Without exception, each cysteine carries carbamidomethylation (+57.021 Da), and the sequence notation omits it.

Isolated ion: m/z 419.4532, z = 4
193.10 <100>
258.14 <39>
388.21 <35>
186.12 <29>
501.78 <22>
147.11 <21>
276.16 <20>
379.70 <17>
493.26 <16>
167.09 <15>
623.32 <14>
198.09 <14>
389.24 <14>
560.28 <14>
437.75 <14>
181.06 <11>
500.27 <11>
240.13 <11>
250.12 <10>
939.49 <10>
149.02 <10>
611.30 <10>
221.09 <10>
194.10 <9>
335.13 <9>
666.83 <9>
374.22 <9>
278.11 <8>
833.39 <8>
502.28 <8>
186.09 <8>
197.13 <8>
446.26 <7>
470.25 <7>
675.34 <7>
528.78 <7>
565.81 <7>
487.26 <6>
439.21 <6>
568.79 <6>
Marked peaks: none made
Potential peptides: unidentified

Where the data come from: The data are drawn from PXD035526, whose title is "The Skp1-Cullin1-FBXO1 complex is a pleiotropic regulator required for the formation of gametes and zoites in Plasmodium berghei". The material is from Plasmodium berghei anka. Formaldehyde-fixed parasites lysed in RIPA, anti-HA magnetic bead immunoprecipitation, on-bead urea reduction/alkylation and trypsin digestion, C18 desalting; nanoLC-ESI-MS/MS DDA on Q Exactive Plus or Orbitrap Fusion Lumos, 90 min C18 gradient. Recorded for this sample: strain: ANKA; extract: anti-HA co-immunoprecipitation. The fragment scans are low resolution (about ±0.5 m/z).